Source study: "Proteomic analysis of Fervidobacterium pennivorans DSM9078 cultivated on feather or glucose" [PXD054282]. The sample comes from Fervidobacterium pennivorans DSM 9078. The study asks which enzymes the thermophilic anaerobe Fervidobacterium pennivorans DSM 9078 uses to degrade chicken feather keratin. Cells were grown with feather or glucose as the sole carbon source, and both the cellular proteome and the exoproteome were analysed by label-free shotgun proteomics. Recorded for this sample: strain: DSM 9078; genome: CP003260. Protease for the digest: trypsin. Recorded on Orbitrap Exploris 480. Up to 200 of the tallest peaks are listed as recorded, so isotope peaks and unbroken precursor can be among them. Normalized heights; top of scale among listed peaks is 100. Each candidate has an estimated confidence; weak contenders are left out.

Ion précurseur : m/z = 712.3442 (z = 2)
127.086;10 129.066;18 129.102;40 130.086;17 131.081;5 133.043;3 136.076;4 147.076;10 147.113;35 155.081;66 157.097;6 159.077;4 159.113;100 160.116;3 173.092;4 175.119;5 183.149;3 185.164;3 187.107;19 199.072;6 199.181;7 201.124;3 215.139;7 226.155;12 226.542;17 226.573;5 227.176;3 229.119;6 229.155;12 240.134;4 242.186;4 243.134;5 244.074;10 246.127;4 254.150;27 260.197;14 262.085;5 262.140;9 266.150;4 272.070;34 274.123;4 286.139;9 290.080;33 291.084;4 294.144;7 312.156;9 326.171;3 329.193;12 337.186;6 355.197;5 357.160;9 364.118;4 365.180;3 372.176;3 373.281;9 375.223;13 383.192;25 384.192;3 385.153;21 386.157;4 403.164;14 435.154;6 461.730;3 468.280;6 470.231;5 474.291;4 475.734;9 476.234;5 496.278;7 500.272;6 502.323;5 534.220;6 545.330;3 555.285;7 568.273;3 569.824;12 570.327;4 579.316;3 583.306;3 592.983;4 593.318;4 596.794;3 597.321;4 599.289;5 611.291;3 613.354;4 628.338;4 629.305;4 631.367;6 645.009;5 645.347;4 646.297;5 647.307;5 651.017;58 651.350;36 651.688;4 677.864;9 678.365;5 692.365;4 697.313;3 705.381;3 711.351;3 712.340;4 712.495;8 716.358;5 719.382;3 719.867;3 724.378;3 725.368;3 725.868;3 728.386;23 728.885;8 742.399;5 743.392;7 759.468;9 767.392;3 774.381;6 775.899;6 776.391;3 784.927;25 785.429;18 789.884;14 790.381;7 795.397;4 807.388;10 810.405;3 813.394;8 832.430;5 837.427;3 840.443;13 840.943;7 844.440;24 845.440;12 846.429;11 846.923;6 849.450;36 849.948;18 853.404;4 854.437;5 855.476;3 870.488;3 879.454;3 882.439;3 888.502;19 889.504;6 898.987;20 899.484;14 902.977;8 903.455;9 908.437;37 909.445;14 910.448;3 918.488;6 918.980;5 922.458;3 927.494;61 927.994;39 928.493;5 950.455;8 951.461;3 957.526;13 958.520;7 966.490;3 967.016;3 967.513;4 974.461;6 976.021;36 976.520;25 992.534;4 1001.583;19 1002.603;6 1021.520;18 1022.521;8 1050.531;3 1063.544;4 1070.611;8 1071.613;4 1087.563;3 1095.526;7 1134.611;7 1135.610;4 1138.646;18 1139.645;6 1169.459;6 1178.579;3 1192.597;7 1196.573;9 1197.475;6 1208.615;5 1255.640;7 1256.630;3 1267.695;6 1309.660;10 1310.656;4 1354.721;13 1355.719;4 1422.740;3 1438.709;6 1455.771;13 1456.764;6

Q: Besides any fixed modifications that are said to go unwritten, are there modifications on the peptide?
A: Yes, the following: carbamidomethylation on C2 and oxidation on M7.

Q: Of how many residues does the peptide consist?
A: Residue count: 12.

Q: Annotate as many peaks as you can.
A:
  147.113 y1 +K
  262.140 y2 +D
  375.223 y3 +L
  474.291 y4 +V
  545.330 y5 +A
  692.365 y6 +M[Oxidation]
  807.388 y7 +D
  908.437 y8 +T
  1021.520 y9 +I
  1134.611 y10 +L
  290.080 b2 +EC[Carbamidomethyl]
  403.164 b3 +L
  129.102 y1-H2O
  130.086 y1-NH3
  743.392 y7-CH4SO
  844.440 y8-CH4SO
  957.526 y9-CH4SO
  1070.611 y10-CH4SO
  272.070 b2-H2O
  385.153 b3-H2O
  599.289 b5-H2O
  262.085 a2
  712.340 prec++
  133.043 C(cam) immonium
  291.084 b2 13C
  386.157 b3-H2O 13C
  845.440 y8-CH4SO 13C
  909.445 y8 13C
  910.448 y8 13C2
  1022.521 y9 13C
  1071.613 y10-CH4SO 13C
  1135.610 y10 13C

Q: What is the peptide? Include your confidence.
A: EC[Carbamidomethyl]LITDM[Oxidation]AVLDK (0.99)
Likely also present: SVPGVELTSEHLEKEELLK (3+), giving b2 187.107, y2 260.197, y3 373.281, y4 502.323, y5 631.367, y7 888.502, y8 1001.583, y9 1138.646, y10 1267.695, y11 1354.721, y12 1455.771